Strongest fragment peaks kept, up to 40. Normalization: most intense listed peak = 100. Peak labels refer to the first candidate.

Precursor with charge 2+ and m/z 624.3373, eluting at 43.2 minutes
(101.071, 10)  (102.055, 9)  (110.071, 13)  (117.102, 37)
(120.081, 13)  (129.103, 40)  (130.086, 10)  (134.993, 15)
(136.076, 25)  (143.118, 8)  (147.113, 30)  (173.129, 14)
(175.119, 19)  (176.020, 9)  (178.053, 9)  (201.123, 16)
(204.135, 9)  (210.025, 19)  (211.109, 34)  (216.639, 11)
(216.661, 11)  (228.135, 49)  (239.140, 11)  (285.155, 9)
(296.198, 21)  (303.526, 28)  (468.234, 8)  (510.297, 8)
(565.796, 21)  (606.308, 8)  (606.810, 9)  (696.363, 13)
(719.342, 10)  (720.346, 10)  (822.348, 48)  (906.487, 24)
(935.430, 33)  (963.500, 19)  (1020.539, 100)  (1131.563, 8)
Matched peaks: 147.113 (y1 +K) | 510.297 (y4 +YTV) | 696.363 (y6 +AD) | 906.487 (y8 +PL) | 963.500 (y9 +G) | 1020.539 (y10 +G) | 228.135 (b2 +VQ) | 285.155 (b3 +G) | 129.103 (y1-H2O) | 130.086 (y1-NH3) | 1131.563 (y11-NH3) | 565.796 (y11-H2O++) | 211.109 (b2-NH3) | 173.129 (int TV-CO) | 201.123 (int TV) | 101.071 (immonium Q) | 136.076 (immonium Y)
Best hit: VQGGPLADYTVK
Confidence: confident, 99%
Alternative assignments: none in contention
Calculated mass: 1246.6558 Da | Intensity explained: 54% | Bonds covered: 6 of 11 | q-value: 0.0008 | Protein match: Alanine--tRNA ligase (alaS, A0ABT6TIS6) | Position in protein: 444-455 | Neutral mass: 1246.660 Da | Stretches of unproven order: V1-Q2, P5-L6, A7-D8, Y9-V11

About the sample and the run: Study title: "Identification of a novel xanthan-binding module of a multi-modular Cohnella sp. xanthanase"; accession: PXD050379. Organism(s): Cohnella sp. Experimental condition: strain: 56 VKM B-36720; genome: JAZDQE000000000; material: culture supernatant (secretome); extract: in-gel tryptic digest. Enzyme used for proteolysis: trypsin. Mass spectrometer: Q Exactive HF. Fragmentation method: HCD.